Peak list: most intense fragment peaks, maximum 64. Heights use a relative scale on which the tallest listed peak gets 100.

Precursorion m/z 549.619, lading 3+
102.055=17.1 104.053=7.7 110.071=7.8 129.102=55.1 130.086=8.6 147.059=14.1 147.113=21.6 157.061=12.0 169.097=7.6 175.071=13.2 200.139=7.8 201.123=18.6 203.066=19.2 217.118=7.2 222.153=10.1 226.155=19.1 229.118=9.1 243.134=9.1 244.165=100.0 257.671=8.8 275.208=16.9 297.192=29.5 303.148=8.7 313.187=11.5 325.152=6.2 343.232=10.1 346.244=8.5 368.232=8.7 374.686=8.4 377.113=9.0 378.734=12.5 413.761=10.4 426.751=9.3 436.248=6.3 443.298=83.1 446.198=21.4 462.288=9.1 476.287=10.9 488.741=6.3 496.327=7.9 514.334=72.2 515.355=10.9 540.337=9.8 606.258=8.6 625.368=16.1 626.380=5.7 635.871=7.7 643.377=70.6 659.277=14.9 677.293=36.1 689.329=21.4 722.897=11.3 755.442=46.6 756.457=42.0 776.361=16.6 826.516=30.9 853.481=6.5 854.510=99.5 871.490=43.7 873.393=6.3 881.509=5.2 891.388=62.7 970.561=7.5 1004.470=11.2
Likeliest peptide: SDC(+71.04)KTAVDLEAPAKK
Conf.: 90%
Modifications: propionamide on C3 | Calculated monoisotopic mass: 1645.8345 Da | Share of listed intensity explained: 64% | Observed mass: 1645.835 Da
Annotated peaks:
102.055=17.1 [imm E] 104.053=7.7 [none] 110.071=7.8 [none] 129.102=55.1 [y1-H2O+] 130.086=8.6 [y1-NH3+] 147.059=14.1 [none] 147.113=21.6 [y1+] 157.061=12.0 [none] 169.097=7.6 [AP internal] 175.071=13.2 [a2+] 200.139=7.8 [AK internal] 201.123=18.6 [DL-CO internal] 203.066=19.2 [b2+] 217.118=7.2 [none] 222.153=10.1 [y4++] 226.155=19.1 [none] 229.118=9.1 [DL internal] 243.134=9.1 [LE internal] 244.165=100.0 [none] 257.671=8.8 [y5++] 275.208=16.9 [y2+] 297.192=29.5 [PAK internal] 303.148=8.7 [C(+71.04)K internal] 313.187=11.5 [y6-H2O++] 325.152=6.2 [none] 343.232=10.1 [none] 346.244=8.5 [y3+] 368.232=8.7 [APAK internal] 374.686=8.4 [none] 377.113=9.0 [b3+] 378.734=12.5 [y7++] 413.761=10.4 [none] 426.751=9.3 [none] 436.248=6.3 [y8++] 443.298=83.1 [y4+] 446.198=21.4 [b8++] 462.288=9.1 [none] 476.287=10.9 [none] 488.741=6.3 [none] 496.327=7.9 [none] 514.334=72.2 [y5+] 515.355=10.9 [none] 540.337=9.8 [none] 606.258=8.6 [b5+] 625.368=16.1 [y6-H2O+] 626.380=5.7 [none] 635.871=7.7 [y12++] 643.377=70.6 [y6+] 659.277=14.9 [b6-H2O+] 677.293=36.1 [b6+] 689.329=21.4 [none] 722.897=11.3 [y13++] 755.442=46.6 [none] 756.457=42.0 [y7+] 776.361=16.6 [b7+] 826.516=30.9 [none] 853.481=6.5 [y8-H2O+] 854.510=99.5 [none] 871.490=43.7 [y8+] 873.393=6.3 [none] 881.509=5.2 [none] 891.388=62.7 [b8+] 970.561=7.5 [y9+] 1004.470=11.2 [b9+]

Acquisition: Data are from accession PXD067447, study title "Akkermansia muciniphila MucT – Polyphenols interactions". The specimen is from Akkermansia muciniphila ATCC BAA-835. Recorded for this sample: strain: MucT (ATCC BAA-835); material: cells; medium: basal medium; treatment: vehicle control; time: 12 h. The protease used was trypsin. Precursors were fragmented using HCD; instrument: Orbitrap Exploris 480.